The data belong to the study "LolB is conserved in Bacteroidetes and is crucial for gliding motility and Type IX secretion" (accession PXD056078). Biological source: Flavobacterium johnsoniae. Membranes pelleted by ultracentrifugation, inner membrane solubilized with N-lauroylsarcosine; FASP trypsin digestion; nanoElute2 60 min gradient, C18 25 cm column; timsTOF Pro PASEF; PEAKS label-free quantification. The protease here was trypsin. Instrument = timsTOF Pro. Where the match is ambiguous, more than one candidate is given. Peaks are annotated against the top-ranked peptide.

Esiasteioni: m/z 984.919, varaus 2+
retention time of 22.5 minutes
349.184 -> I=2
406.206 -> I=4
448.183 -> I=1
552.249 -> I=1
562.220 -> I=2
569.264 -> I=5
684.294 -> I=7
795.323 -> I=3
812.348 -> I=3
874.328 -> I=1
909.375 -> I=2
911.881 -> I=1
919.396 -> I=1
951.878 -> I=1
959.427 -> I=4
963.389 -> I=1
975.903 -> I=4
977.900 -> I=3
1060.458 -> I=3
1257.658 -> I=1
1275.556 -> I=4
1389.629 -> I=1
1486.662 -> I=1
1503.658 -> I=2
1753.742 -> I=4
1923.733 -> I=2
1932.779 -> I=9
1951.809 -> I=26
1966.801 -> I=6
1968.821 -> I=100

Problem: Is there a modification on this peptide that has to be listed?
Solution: None to report.

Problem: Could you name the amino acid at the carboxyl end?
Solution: Arginine [R].

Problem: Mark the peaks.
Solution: {"349.184": "y3+ +SSR", "406.206": "y4+ +G", "569.264": "y5+ +Y", "684.294": "y6+ +D", "812.348": "y7+ +Q", "959.427": "y8+ +F", "1060.458": "y9+ +T", "1275.556": "y11+ +TN", "1389.629": "y12+ +N", "1503.658": "y13+ +N", "1753.742": "y15+ +SY", "795.323": "b7+", "909.375": "b8+ +N", "552.249": "y5-NH3+", "919.396": "y16-NH3++", "448.183": "b4-H2O+", "562.220": "b5-H2O+", "975.903": "parent-H2O++", "1968.821": "parent+"}

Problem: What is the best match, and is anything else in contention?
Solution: NTSYNNTNTFQDYGSSR (confident)

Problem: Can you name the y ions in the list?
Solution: y3, y4, y5, y6, y7, y8, y9, y11, y12, y13 and y15.

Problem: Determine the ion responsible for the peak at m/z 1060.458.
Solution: The ion y9+ gives the peak at m/z 1060.458; it corresponds to the last 9 residues (TFQDYGSSR), charge 1+.

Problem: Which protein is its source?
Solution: Iron complex outermembrane recepter protein (SAMN05444388_11291, A0A1M5TY00), residues 286 to 302.

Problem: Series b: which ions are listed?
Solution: b7 and b8.